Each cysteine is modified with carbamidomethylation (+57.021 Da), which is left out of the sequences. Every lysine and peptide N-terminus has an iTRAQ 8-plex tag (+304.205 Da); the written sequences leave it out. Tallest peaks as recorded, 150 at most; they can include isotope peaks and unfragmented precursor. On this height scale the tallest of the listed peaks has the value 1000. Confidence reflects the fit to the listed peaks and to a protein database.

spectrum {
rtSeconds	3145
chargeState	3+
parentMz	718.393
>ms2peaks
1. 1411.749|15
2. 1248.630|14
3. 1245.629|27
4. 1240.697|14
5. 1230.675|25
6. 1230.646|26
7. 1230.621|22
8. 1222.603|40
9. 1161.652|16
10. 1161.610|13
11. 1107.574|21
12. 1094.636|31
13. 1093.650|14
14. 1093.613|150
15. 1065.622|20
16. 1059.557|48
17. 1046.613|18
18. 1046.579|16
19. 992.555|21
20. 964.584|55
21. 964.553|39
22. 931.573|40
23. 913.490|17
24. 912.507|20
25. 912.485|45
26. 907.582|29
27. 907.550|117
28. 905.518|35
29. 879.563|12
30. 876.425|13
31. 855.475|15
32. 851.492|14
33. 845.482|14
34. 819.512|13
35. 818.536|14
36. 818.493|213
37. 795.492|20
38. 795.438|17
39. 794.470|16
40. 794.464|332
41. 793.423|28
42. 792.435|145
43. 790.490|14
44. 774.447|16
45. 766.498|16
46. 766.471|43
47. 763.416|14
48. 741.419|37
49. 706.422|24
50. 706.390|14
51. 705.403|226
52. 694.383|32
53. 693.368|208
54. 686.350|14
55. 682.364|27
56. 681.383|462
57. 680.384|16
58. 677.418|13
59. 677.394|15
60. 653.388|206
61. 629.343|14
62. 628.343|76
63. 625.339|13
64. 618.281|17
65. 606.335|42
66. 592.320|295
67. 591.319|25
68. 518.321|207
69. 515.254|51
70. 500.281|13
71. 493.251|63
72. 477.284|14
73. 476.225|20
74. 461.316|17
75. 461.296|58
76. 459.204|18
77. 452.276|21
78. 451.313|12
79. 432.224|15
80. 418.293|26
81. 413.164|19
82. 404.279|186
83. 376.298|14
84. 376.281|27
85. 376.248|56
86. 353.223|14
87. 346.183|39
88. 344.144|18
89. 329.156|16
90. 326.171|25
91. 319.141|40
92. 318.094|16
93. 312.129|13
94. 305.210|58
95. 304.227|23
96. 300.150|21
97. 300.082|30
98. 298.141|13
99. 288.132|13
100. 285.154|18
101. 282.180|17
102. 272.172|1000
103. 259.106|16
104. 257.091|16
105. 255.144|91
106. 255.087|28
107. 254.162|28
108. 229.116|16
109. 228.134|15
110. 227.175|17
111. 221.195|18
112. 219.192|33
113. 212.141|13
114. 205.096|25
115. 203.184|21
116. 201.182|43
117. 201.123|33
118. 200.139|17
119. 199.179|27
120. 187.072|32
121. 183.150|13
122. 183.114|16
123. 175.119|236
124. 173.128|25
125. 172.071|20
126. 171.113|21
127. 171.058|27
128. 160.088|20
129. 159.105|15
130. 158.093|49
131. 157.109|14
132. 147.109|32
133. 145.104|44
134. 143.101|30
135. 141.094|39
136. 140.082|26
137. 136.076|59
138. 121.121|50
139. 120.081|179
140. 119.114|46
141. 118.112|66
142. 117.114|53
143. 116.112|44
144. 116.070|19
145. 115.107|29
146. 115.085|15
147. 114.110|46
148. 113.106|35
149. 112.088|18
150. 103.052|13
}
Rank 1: ATDLLLDDSLVSLFGNR, probability 0.99
Modifications: only the fixed ones | Molecular formula: C88[13C]7H157N24[15N]O31 | Share of listed intensity explained: 31% | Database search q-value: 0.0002 | Protein: Peroxiredoxin-5, mitochondrial (Prdx5, P99029) | Species: Mus musculus | Precursor neutral mass: 2152.157 Da | Stretches of unproven order: T2-D3, G15-N16
Labelled peaks: 175.12 y1; 346.18 y3; 493.25 y4; 606.34 y5; 693.37 y6; 792.44 y7; 905.52 y8; 992.56 y9; 1107.57 y10; 1222.60 y11; 376.25 b1; 592.32 b3; 705.40 b4; 818.49 b5; 931.57 b6; 1046.61 b7; 157.11 y1-H2O; 158.09 y1-NH3; 329.16 y3-NH3; 476.23 y4-NH3; 1230.65 b9-H2O; 300.08 internal DDS-H2O; 318.09 internal DDS; 319.14 internal FGN; 344.14 internal LDD; 432.22 internal LFGN; 112.09 imm R-NH3; 305.21 cleaved tag; 113.11 reporter ion; 114.11 reporter ion; 115.11 reporter ion; 116.11 reporter ion; 117.11 reporter ion; 118.11 reporter ion; 119.11 reporter ion; 121.12 reporter ion

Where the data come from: The sample material stems from Mus musculus. Conditions of this sample: material: cultured fibroblast cells; time: 24 h treatment; medium: DMEM with 10% fetal bovine serum; mixed in run: normal NIH-3T3 and Ras-transformed NIH-3T3 cells treated with vehicle (DMSO), geldanamycin, PU-H71 or pochoxime A. The proteins underwent trypsin digestion. Acquired on TripleTOF 5600.